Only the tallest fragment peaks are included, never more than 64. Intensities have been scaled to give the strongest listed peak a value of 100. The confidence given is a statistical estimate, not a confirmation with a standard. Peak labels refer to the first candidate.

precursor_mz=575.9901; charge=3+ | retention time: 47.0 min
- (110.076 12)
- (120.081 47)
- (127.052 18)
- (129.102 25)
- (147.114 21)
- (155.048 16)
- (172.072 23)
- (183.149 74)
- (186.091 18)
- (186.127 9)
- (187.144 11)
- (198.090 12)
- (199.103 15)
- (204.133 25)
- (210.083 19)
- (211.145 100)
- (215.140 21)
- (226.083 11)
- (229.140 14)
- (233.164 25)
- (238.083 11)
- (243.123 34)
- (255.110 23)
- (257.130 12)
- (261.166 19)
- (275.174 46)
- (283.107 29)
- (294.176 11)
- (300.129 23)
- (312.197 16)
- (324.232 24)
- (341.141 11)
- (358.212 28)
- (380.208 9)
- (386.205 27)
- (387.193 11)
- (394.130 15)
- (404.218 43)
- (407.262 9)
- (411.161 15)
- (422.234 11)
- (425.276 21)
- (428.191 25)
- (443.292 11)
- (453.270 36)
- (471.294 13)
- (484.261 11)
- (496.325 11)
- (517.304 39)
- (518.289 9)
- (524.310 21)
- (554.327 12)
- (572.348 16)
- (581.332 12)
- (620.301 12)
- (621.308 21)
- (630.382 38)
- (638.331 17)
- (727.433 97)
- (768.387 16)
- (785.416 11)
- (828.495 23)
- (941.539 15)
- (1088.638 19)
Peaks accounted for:
y1	147.11
y2	204.13
y3	275.17
y4	404.22
y5	517.30
y6	630.38
y7	727.43
y8	828.50
y9^2	471.29
y10	1088.64
b2	172.07
b4	300.13
b5	428.19
b7	638.33
y1-18	129.10
y2-18	186.13
y4-18	386.21
y4-17	387.19
b2-17	155.05
b3-17	226.08
b4-17	283.11
b5-17	411.16
b7-17	621.31
b8-17	768.39
int(PL-28)	183.15
int(LT-28)	187.14
int(PL)	211.15
int(LT)	215.14
int(PLI)	324.23
int(PLF)	358.21
int(LTPL)	425.28
int(PLIEA)	524.31
int(PLFLT)	572.35
int(PLIEAG)	581.33
Imm-F	120.08
Candidates, best first:
1. GNAGQPLFLTPLIEAGK: very high, 99%
Elemental formula: C79H128N20O23
Monoisotopic mass: 1724.9461 Da
Mass error: +1.4 ppm
Bond coverage: 13 of 16
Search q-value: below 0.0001
From protein: Carboxypeptidase (CPVL, G1TBX4)
Protein positions: 39-55
Stretches of unproven order: G1-N2, A3-G4, P6-L7

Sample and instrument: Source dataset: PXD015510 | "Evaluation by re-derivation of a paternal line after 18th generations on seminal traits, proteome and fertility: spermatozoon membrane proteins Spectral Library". The sample originates from Oryctolagus cuniculus cuniculus. Sample conditions: strain: paternal line R; material: spermatozoa. The digest was prepared with trypsin. Instrument of acquisition: TripleTOF 5600.